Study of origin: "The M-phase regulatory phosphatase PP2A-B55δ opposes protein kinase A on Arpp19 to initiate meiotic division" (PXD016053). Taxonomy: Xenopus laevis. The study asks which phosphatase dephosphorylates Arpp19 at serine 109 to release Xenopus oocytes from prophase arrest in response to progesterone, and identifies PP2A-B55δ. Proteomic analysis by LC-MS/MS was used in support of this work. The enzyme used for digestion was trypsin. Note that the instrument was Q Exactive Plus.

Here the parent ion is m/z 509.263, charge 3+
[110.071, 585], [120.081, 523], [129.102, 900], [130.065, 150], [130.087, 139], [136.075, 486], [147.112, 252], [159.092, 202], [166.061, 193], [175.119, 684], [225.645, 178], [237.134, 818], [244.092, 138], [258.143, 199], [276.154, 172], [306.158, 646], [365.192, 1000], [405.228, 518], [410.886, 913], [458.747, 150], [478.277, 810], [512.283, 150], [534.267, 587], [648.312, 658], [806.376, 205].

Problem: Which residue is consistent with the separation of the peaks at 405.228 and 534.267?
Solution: Measured gap 129.039 versus residue mass 129.043: a match to glutamate (E).

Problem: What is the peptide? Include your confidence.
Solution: VHQILEGTNEVMR (0.99)

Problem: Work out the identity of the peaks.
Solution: [(365.19, "b3"), (237.13, "b2"), (478.28, "b4"), (175.12, "y1"), (648.31, "y5"), (306.16, "y2"), (534.27, "y4"), (110.07, "imm. H"), (405.23, "y3"), (806.38, "y7"), (244.09, "internal NE")]

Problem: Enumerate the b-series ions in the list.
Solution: b2, b3 and b4.

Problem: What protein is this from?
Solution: Isobutyryl-CoA dehydrogenase, mitochondrial (acad8.L, Q6PGS8), residues 392 to 404.

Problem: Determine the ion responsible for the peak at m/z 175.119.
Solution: The m/z 175.119 peak is y1, meaning the last residue (R), charge 1+.